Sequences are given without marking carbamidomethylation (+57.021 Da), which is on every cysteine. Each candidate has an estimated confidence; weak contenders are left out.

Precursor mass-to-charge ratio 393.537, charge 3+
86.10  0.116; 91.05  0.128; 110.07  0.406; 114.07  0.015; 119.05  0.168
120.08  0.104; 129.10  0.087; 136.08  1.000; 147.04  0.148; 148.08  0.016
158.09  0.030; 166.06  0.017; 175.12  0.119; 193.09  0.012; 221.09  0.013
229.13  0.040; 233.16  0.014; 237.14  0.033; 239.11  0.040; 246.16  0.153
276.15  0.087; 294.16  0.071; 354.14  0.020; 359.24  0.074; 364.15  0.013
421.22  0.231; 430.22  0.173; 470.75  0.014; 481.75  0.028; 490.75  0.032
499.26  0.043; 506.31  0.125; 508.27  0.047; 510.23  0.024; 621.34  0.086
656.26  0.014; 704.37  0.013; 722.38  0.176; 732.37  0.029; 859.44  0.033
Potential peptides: {"YGVHTDFIAR": "99%"}
PTMs: none
Intensity explained: 80%
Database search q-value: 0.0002
Organism: Segatella baroniae
Residues whose order the peaks leave open: none
Fragment ions:
86.10  0.116 <L/I immonium>; 91.05  0.128 <n/a>; 110.07  0.406 <H immonium>; 114.07  0.015 <n/a>; 119.05  0.168 <n/a>
120.08  0.104 <F immonium>; 129.10  0.087 <n/a>; 136.08  1.000 <Y immonium>; 147.04  0.148 <n/a>; 148.08  0.016 <n/a>
158.09  0.030 <y1-17>; 166.06  0.017 <n/a>; 175.12  0.119 <y1>; 193.09  0.012 <a2>; 221.09  0.013 <b2>
229.13  0.040 <y2-17>; 233.16  0.014 <n/a>; 237.14  0.033 <int(VH)>; 239.11  0.040 <int(HT)>; 246.16  0.153 <y2>
276.15  0.087 <n/a>; 294.16  0.071 <int(GVH)>; 354.14  0.020 <int(HTD)>; 359.24  0.074 <y3>; 364.15  0.013 <int(TDF)>
421.22  0.231 <y7-18^2+>; 430.22  0.173 <y7^2+>; 470.75  0.014 <y8-18^2+>; 481.75  0.028 <n/a>; 490.75  0.032 <n/a>
499.26  0.043 <y9-18^2+>; 506.31  0.125 <y4>; 508.27  0.047 <y9^2+>; 510.23  0.024 <n/a>; 621.34  0.086 <y5>
656.26  0.014 <n/a>; 704.37  0.013 <y6-18>; 722.38  0.176 <y6>; 732.37  0.029 <n/a>; 859.44  0.033 <y7>

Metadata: Sample organism: Segatella baroniae B14. Sample details: strain: B14; material: cells; medium: M2-B. Digestion was done with trypsin. Instrument: Q Exactive HF, HCD.